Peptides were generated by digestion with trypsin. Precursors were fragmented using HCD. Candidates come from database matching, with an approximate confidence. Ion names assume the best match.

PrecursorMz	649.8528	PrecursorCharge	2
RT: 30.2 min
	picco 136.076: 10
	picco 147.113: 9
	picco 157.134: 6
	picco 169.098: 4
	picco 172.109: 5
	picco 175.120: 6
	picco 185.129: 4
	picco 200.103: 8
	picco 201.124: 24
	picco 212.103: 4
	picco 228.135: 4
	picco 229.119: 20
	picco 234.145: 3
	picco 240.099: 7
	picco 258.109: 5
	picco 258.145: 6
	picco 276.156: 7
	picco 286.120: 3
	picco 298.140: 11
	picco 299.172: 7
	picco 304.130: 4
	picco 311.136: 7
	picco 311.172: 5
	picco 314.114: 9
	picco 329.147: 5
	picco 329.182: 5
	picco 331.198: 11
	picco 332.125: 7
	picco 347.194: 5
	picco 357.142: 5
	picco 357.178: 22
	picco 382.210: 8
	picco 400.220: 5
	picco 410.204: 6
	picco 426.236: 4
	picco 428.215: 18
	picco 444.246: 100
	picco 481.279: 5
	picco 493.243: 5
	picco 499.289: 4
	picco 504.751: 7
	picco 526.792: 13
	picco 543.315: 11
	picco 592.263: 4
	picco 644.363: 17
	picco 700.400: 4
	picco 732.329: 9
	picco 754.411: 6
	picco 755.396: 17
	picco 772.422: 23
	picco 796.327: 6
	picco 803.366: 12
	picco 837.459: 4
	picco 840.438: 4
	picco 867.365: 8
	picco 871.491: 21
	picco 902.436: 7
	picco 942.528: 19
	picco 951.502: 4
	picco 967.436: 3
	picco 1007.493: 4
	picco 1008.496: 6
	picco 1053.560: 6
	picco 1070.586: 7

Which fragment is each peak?
147.113 is y(1), 169.098 is int PA, 172.109 is int QA-CO, 200.103 is int QA, 201.124 is a(2), 228.135 is int VQ, 229.119 is b(2), 240.099 is int EQ-H2O, 258.109 is int EQ, 258.145 is y(2)-H2O, 276.156 is y(2), 298.140 is int PAE, 299.172 is int QAV, 311.136 is int EQA-H2O, 329.147 is int EQA, 329.182 is a(3), 347.194 is y(3), 357.178 is b(3), 400.220 is a(4), 410.204 is b(4)-H2O, 426.236 is y(4)-H2O, 428.215 is b(4), 444.246 is y(4), 526.792 is y(10)-H2O 2+, 543.315 is y(5), 644.363 is y(6), 754.411 is y(7)-H2O, 755.396 is y(7)-NH3, 772.422 is y(7), 871.491 is y(8), 942.528 is y(9), 1053.560 is y(10)-NH3, 1070.586 is y(10)

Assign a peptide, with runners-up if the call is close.
VEQAVQTVPAEK (prob. 0.99)